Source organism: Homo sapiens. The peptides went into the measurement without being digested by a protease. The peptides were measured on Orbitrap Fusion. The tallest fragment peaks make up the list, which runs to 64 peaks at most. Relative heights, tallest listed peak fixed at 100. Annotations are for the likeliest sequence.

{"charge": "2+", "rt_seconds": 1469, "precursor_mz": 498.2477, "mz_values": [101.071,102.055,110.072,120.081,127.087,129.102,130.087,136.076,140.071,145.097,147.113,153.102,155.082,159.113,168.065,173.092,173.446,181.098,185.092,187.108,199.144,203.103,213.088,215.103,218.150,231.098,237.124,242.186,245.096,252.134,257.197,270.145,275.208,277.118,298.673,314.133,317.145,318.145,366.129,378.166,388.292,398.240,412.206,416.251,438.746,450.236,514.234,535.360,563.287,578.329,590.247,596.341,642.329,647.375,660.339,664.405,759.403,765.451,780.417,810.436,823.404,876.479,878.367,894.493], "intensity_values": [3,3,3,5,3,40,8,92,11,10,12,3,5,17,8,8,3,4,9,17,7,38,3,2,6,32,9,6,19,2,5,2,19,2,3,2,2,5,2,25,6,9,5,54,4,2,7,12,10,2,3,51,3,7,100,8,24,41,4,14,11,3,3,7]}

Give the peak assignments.
m/z 147.113: y1 +K
m/z 218.150: y2 +A
m/z 416.251: y4 +PT
m/z 563.287: y5 +M[+15.9949]
m/z 660.339: y6 +P
m/z 823.404: y7 +Y
m/z 412.206: y7^2
m/z 173.092: b2 +AT
m/z 129.102: y1-18
m/z 130.087: y1-17
m/z 398.240: y4-18
m/z 596.341: y6-64
m/z 642.329: y6-18
m/z 759.403: y7-64
m/z 155.082: b2-18
m/z 318.145: b3-18
m/z 145.097: a2
m/z 252.134: internal PTA-18
m/z 270.145: internal PTA
m/z 514.234: internal PM[+15.9949]PTA
m/z 136.076: imm Y

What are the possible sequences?
ATYPM[+15.9949]PTAK
Confidence: 0.99

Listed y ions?
y1, y2, y4, y5, y6 and y7.

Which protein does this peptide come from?
Ankyrin repeat domain-containing protein 17 (ANKRD17, O75179), residues 2027 to 2035.